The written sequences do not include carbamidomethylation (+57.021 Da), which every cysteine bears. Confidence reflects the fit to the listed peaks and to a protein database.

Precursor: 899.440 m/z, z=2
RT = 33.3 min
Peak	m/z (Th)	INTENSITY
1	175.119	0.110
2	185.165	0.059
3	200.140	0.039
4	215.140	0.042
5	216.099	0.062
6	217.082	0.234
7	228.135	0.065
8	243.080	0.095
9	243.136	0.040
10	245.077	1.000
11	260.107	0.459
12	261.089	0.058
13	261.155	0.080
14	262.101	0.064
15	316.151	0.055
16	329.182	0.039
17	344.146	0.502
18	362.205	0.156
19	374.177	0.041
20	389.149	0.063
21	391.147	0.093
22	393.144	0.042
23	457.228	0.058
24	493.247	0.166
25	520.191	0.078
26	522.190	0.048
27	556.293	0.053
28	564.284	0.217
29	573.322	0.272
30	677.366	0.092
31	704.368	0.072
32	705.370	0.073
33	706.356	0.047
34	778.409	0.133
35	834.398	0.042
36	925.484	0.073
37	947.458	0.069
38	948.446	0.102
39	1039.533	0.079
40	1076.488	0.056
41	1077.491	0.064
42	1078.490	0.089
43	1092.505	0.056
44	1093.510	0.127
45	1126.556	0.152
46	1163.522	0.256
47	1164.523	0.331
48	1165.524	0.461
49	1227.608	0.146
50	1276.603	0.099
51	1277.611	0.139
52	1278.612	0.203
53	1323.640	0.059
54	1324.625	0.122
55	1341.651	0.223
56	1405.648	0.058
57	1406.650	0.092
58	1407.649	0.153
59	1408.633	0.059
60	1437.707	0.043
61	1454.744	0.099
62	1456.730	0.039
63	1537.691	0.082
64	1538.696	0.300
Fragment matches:
261.155	y_2 +NK
362.205	y_3 +T
493.247	y_4 +M
564.284	y_5 +A
677.366	y_6 +L
778.409	y_7 +T
925.484	y_8 +F
1039.533	y_9 +N
1126.556	y_10 +S
1227.608	y_11 +T
1341.651	y_12 +N
1454.744	y_13 +L
245.077	b_2 +DE
344.146	b_3 +V
457.228	b_4 +L
1323.640	y_12-18
1324.625	y_12-17
1437.707	y_13-17
217.082	a_2
316.151	a_3
200.140	int LN-28
215.140	int TL
216.099	int NT
228.135	int LN
329.182	int LNT
Sequence: DEVLNTSNFTLAMTNK
Est. probability: 99%
PTMs: none
Formula: C76H124N20O28S
Calculated monoisotopic mass: 1796.8615 Da
Intensity explained: 46%
Bond coverage: 13 of 15

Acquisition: Conditions of this sample: organism: Plasmodium falciparum; strain: NF54; extract: streptavidin pull-down of biotinylated proteins; method: nanoLC-MS/MS Orbitrap Exploris 480 DDA positive mode. The sample was digested using trypsin. Fragmentation: HCD.